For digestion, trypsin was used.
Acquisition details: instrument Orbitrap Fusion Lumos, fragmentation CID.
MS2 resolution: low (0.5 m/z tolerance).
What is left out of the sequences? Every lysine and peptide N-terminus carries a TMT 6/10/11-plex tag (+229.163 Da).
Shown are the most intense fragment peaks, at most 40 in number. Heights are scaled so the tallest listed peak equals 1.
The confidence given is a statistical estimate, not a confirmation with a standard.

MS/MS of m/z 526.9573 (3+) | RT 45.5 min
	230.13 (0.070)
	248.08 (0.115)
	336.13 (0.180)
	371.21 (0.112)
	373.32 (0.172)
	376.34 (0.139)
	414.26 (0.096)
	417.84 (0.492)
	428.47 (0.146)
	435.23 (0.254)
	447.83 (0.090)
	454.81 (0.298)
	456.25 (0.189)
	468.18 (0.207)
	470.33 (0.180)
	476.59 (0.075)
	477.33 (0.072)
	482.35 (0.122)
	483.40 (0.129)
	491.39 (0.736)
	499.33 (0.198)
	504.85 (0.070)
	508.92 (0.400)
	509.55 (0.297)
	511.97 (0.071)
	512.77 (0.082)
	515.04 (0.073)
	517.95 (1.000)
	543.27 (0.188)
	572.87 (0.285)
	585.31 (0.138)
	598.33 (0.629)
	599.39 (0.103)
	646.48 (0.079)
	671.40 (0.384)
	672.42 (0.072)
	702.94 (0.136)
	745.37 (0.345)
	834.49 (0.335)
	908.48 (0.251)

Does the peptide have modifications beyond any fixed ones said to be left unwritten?
Modifications to report: none.

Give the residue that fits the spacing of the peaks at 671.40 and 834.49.
The residue matching the gap of 163.09 is tyrosine (Y), residue mass 163.06.

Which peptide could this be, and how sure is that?
1. EALQYFYFLR [0.99]

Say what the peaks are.
435.23: y3+ +FLR, 598.33: y4+ +Y, 745.37: y5+ +F, 373.32: y5++, 908.48: y6+ +Y, 454.81: y6++, 543.27: b3+ +EAL, 671.40: b4+ +Q, 834.49: b5+ +Y, 417.84: b5++, 491.39: b6++ +F, 572.87: b7++ +Y, 646.48: b8++ +F, 702.94: b9++ +L, 482.35: b6-H2O++, 599.39: y4+ iso1, 672.42: b4+ iso1

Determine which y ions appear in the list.
y3, y4, y5 and y6.

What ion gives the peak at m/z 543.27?
The m/z 543.27 peak is b3+, meaning the first 3 residues (EAL), charge 1+.